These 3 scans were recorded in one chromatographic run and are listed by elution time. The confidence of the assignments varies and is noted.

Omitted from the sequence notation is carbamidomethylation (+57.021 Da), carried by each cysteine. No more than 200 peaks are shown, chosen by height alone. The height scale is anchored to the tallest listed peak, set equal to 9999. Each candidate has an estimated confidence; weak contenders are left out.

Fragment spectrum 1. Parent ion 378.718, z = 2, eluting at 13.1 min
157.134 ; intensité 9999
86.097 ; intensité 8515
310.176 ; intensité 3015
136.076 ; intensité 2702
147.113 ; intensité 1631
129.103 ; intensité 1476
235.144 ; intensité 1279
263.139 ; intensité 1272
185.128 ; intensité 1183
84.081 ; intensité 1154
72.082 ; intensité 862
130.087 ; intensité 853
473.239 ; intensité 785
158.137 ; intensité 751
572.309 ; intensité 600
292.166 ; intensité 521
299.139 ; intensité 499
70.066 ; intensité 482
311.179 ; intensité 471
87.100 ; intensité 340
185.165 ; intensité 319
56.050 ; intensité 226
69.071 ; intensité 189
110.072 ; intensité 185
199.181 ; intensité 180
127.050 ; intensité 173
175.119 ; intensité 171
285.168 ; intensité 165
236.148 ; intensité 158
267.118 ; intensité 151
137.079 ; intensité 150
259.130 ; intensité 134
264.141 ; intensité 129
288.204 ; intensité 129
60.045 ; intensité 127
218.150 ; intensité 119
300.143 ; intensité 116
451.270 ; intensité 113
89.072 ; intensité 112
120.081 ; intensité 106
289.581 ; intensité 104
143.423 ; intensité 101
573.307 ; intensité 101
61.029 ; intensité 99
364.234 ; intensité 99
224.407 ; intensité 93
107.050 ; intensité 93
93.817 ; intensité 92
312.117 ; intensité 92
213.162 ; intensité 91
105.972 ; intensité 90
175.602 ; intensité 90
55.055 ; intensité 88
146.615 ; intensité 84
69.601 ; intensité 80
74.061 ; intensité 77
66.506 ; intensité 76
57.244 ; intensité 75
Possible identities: not identified
Neutral mass: 755.421 Da

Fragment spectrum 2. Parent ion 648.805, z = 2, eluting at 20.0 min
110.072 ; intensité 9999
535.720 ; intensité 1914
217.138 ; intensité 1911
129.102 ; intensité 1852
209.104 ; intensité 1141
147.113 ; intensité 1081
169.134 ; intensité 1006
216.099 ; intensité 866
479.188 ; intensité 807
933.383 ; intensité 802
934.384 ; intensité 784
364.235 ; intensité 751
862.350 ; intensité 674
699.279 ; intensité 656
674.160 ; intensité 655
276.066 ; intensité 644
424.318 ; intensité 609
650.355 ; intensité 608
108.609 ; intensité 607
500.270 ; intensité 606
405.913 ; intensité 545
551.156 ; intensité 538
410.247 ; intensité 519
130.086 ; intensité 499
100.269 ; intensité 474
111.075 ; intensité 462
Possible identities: {"ILHAYGYGCDK": "secure, 99%"}
Formula: C58H85N15O17S; Source protein: 7-cyano-7-deazaguanine synthase (queC, O25356); Neutral mass: 1295.595 Da
Identified fragments:
- imm H, 110.07
- imm H 13C, 111.08
- y1-H2O, 129.10
- y1-NH3, 130.09
- y1, 147.11
- int HA, 209.10
- int CD, 276.07
- b3, 364.24
- y4, 479.19
- y9++, 535.72
- y6, 699.28
- y7, 862.35
- y8, 933.38
- y8 13C, 934.38

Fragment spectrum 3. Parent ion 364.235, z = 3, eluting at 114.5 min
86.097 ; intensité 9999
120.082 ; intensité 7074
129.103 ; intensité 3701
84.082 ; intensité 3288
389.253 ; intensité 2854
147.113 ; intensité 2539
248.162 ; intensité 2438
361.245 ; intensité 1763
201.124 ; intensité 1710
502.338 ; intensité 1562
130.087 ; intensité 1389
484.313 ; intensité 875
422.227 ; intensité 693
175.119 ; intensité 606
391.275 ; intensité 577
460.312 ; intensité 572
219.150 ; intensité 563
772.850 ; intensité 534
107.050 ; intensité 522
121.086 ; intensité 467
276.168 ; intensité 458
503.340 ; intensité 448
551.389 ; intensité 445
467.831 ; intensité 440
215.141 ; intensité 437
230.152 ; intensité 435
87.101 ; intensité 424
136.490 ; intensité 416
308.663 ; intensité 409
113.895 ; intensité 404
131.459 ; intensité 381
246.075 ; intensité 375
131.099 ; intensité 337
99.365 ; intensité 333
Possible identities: {"KEIIFVITK": "probable, 95%"}
Formula: C53H91N11O13; Source protein: Cag pathogenicity island protein (AM496_03180, A0ABD4B6Q2); Neutral mass: 1089.683 Da
Identified fragments:
- imm K-NH3, 84.08
- imm L/I, 86.10
- imm L/I 13C, 87.10
- imm F, 120.08
- imm F 13C, 121.09
- y1-H2O, 129.10
- y1-NH3, 130.09
- y1, 147.11
- int IT, 215.14
- a2, 230.15
- y2, 248.16
- y3, 361.25
- y4, 460.31
- b4, 484.31

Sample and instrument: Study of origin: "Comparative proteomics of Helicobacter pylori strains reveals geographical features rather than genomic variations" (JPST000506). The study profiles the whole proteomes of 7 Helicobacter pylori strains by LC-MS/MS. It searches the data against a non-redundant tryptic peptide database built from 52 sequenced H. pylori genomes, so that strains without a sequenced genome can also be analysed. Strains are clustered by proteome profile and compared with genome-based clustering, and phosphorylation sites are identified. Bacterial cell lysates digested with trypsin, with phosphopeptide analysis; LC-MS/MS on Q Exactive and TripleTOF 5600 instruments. The sample: organism: Helicobacter pylori. Protease used: trypsin.